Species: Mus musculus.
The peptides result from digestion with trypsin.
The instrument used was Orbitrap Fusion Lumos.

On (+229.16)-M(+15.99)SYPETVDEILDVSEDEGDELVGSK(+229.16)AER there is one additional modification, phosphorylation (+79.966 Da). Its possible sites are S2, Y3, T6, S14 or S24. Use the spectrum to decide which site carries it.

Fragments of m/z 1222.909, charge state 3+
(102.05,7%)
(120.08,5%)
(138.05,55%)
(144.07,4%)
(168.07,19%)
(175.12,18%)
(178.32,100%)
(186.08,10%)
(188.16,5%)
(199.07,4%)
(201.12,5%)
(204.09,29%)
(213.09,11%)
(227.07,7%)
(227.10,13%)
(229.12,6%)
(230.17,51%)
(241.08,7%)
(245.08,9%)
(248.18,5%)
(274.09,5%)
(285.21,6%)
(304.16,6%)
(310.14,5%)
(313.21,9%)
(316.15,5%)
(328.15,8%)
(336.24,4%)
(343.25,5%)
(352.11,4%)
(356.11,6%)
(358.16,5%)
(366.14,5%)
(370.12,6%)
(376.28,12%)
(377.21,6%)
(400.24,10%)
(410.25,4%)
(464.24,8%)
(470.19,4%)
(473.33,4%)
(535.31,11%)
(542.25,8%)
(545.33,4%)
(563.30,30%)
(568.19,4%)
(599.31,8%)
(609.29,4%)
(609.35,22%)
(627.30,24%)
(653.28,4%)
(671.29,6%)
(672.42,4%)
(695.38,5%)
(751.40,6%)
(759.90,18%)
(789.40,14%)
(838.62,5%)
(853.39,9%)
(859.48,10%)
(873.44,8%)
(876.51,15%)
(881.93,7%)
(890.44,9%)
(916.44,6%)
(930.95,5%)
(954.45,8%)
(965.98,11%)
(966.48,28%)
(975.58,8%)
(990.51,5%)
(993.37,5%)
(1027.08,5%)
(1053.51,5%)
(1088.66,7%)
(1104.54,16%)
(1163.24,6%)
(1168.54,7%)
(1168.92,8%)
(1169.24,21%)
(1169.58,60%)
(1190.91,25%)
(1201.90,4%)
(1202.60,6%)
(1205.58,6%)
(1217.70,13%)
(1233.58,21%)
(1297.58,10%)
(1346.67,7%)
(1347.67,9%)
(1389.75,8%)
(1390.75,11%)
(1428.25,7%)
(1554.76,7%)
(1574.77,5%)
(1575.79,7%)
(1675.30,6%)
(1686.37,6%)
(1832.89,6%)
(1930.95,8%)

The fragment evidence, b6 at 954.45, b8 at 1168.54 and b9 at 1297.58, agrees with S14 but not with T6. Fits S14, not S24: y9(2+) at 609.35, y12(2+) at 759.90 and y6 at 876.51. When tested against b3 at 627.30, b5 at 853.39 and b9 at 1297.58, the placement at S14 holds and the placement at Y3 does not. The modified site is S14, giving (+229.16)-M(+15.99)SYPETVDEILDVS(+79.97)EDEGDELVGSK(+229.16)AER.

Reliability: confident
Peak identities: immonium E at 102.05 | y1 at 175.12 | intact tag at 230.17 | y2 at 304.16 | internal-PET-H2O at 310.14 | internal-TVD at 316.15 | internal-PET at 328.15 | internal-DEI at 358.16 | b1 at 377.21 | b2-CH4SO at 400.24 | y5(2+) at 410.25 | b2 at 464.24 | internal-PETVD at 542.25 | b3-CH4SO at 563.30 | a3 at 599.31 | b3-H2O at 609.29 | y9(2+) at 609.35 | b3 at 627.30 | internal-PETVDE at 671.29 | y11(2+) at 695.38 | y12(2+) at 759.90 | b5-CH4SO at 789.40 | b5 at 853.39 | y6-NH3 at 859.48 | y6 at 876.51 | y14(2+) at 881.93 | b6-CH4SO at 890.44 | y15-H3PO4(2+) at 916.44 | b6 at 954.45 | y16-H3PO4(2+) at 965.98 | y7 at 975.58 | b7 at 1053.51 | y8 at 1088.66 | b8-CH4SO at 1104.54 | b8 at 1168.54 | y9 at 1217.70 | b9-CH4SO at 1233.58 | b9 at 1297.58 | b10-CH4SO at 1346.67 | b10-CH4SO isotope at 1347.67 | y11 at 1389.75 | y11 isotope at 1390.75 | b12-CH4SO at 1574.77 | b12-CH4SO isotope at 1575.79 | y16-H3PO4 at 1930.95